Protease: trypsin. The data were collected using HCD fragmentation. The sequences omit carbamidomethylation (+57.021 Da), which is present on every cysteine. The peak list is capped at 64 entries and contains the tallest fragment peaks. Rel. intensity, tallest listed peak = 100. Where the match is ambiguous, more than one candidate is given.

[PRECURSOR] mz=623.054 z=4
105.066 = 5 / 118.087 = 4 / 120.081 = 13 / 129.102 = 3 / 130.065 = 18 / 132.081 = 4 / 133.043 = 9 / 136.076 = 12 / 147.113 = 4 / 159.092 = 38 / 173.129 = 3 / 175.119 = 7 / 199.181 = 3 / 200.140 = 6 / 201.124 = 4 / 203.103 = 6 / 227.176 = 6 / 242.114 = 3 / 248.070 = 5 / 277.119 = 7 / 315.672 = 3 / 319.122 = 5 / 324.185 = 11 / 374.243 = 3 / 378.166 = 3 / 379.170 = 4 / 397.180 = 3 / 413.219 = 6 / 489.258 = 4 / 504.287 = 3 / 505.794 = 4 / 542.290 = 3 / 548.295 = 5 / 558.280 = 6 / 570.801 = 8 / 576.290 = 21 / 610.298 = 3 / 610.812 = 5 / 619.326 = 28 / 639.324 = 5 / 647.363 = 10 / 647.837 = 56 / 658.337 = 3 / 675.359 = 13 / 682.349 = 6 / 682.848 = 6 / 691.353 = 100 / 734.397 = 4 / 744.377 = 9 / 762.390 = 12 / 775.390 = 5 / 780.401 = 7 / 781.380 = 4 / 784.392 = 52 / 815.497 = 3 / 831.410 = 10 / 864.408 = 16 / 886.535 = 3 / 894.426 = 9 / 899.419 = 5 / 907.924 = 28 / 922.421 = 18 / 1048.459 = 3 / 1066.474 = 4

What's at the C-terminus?
Arginine, R.

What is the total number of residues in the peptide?
The peptide has 23 residues.

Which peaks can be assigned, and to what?
691.353 is y14^2; 647.837 is y13^2; 784.392 is y15^2; 159.092 is immonium W; 907.924 is y17^2; 619.326 is y12^2; 576.290 is b5; 922.421 is b8; 864.408 is y16^2; 675.359 is b6; 120.081 is immonium F; 762.390 is b7; 647.363 is a6; 894.426 is a8; 133.043 is immonium C(cam); 744.377 is b7-H2O; 570.801 is y11^2; 175.119 is y1; 780.401 is y8; 558.280 is b5-H2O; 682.848 is y14-H2O^2 isotope; 413.219 is y12^3; 682.349 is y14-H2O^2; 899.419 is y17-NH3^2; 548.295 is a5; 248.070 is int SC; 610.812 is y12-NH3^2; 775.390 is y15-H2O^2; 639.324 is y13-NH3^2; 781.380 is y22^3; 734.397 is a7; 489.258 is b4; 610.298 is y6; 242.114 is int SGP; 658.337 is b6-NH3; 542.290 is y10^2

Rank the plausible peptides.
FRANSVSCWSGPGFRGLGSFGSR
Match confidence: firm

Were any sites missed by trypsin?
The peptide has 2, after R2 and R15.

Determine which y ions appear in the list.
y1, y6, y8, y10, y11, y12, y13, y14, y15, y16, y17 and y22.